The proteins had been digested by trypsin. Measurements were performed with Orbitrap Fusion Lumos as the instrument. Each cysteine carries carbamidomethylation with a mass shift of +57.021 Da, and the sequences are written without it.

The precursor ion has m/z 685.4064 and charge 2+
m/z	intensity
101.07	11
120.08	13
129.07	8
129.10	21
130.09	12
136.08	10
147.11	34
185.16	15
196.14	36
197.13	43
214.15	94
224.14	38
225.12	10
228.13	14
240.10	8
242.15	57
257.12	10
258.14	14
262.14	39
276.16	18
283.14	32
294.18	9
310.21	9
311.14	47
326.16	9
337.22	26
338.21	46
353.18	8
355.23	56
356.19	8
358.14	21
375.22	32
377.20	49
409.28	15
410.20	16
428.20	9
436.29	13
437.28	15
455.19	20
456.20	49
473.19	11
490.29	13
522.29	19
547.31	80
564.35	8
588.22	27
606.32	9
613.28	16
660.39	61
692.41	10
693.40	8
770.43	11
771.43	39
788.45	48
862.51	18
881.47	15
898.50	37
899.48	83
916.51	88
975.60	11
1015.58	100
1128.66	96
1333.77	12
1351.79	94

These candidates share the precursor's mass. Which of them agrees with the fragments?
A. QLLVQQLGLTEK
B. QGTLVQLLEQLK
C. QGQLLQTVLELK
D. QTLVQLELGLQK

Chosen: A (QLLVQQLGLTEK). Matched b and y ion counts: 12 for A, 1 for B, 1 for C and 1 for D.

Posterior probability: 99%
What each peak is: 101.07 a1, 129.10 y1-H2O, 130.09 y1-NH3, 147.11 y1, 214.15 a2, 224.14 b2-H2O, 225.12 b2-NH3, 228.13 internal VQ, 242.15 b2, 257.12 internal QQ, 258.14 y2-H2O, 276.16 y2, 337.22 b3-H2O, 338.21 b3-NH3, 355.23 b3, 356.19 internal VQQ, 377.20 y3, 436.29 b4-H2O, 437.28 b4-NH3, 490.29 y4, 547.31 y5, 564.35 b5-H2O, 660.39 y6, 692.41 b6-H2O, 693.40 b6-NH3, 770.43 y7-H2O, 771.43 y7-NH3, 788.45 y7, 862.51 b8-H2O, 898.50 y8-H2O, 899.48 y8-NH3, 916.51 y8, 975.60 b9-H2O, 1015.58 y9, 1128.66 y10